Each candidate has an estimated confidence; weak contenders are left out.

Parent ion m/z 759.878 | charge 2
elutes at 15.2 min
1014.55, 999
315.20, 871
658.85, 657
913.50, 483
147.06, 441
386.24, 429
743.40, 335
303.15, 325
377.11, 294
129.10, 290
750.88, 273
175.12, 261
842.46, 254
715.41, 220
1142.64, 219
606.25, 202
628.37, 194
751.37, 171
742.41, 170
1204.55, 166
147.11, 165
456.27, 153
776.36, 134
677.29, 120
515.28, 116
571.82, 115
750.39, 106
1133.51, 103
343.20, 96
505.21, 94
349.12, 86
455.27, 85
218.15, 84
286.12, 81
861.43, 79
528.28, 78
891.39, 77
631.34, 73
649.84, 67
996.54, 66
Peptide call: SDC(pam)KTAVDLEAPAK
Estimated probability: 90%
Alternatives: -
Explained intensity: 80%
Precursor neutral mass: 1517.741 Da
Peak assignments:
y1	147.11
y2	218.15
y3	315.20
y4	386.24
y5	515.28
y6	628.37
y7	743.40
y8	842.46
y9	913.50
y10	1014.55
y11	1142.64
y11++	571.82
y12++	658.85
b3	377.11
b4	505.21
b5	606.25
b6	677.29
b7	776.36
b8	891.39
b10	1133.51
b11	1204.55
y1-H2O	129.10
y10-H2O	996.54
y12-H2O++	649.84
a3	349.12
parent-H2O++	750.88
parent-NH3++	751.37
int(C(pam)K)	303.15

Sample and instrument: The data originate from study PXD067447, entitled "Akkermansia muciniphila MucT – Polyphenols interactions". In terms of species, the sample is from Akkermansia muciniphila ATCC BAA-835. Peptides were generated by digestion with trypsin. Setup: Orbitrap Exploris 480, HCD.